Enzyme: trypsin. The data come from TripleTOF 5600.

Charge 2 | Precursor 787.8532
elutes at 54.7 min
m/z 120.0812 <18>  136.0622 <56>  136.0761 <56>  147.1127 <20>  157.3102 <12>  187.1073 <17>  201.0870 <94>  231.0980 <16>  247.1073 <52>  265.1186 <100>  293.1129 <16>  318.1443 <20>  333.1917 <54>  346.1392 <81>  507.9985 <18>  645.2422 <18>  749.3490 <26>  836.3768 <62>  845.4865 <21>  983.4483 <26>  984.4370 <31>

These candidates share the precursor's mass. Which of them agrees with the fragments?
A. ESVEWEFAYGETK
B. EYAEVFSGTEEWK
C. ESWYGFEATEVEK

Choose B, EYAEVFSGTEEWK. Ion types: b and y; matched: 1 for A, 7 for B and 1 for C.

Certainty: confident
Labelled peaks: 120.0812 is immonium F; 136.0761 is immonium Y; 147.1127 is y1; 201.0870 is int(AE); 231.0980 is int(TE); 265.1186 is a2; 293.1129 is b2; 333.1917 is y2; 346.1392 is b3-H2O; 749.3490 is y6; 836.3768 is y7; 983.4483 is y8; 984.4370 is b9